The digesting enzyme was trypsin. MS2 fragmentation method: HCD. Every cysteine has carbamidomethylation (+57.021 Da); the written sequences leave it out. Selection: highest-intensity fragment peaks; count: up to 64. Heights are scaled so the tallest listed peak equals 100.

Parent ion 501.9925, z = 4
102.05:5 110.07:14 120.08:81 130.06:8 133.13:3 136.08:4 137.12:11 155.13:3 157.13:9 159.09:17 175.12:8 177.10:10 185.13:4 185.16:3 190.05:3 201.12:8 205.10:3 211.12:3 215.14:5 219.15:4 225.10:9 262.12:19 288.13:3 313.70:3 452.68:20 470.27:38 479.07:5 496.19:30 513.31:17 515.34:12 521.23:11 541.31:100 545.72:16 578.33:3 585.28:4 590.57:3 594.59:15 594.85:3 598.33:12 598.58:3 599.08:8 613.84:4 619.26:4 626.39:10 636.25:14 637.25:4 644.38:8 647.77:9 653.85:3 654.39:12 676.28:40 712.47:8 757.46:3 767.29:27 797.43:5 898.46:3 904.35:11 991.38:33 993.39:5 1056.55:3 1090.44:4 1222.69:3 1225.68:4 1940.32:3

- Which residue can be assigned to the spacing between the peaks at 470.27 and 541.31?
  Delta = 71.04; match: alanine (A) (residue mass 71.04).

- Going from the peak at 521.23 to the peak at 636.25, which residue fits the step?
  Taking the difference yields 115.02, in agreement with aspartate (D), residue mass 115.03.

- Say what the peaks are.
  imm. E 102.05, imm. H 110.07, imm. F 120.08, internal-AL-CO 157.13, imm. W 159.09, y1 175.12, internal-GF-CO 177.10, internal-AL 185.13, internal-GF 205.10, b2-NH3 211.12, internal-SH 225.10, internal-GGF 262.12, y6++ 452.68, b4 470.27, y7++ 496.19, a5 513.31, y3 521.23, b5 541.31, y8++ 545.72, y9++ 619.26, a6 626.39, y4 636.25, y10++ 647.77, b6 654.39, y11++ 676.28, y5 767.29, b9-NH3 898.46, y6 904.35, y7 991.38, y8 1090.44

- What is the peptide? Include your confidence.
  ARIEALGGFVSHMDCWR
Reliability: firm, 99%

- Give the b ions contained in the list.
  b4, b5 and b6.

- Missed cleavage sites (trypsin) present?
  1 found, after R2.

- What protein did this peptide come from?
  Protein phosphatase 1F (PPM1F, P49593), residues 301 to 317.

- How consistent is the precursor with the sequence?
  That is an error of -2.5 ppm, since the calculated m/z is 501.9937.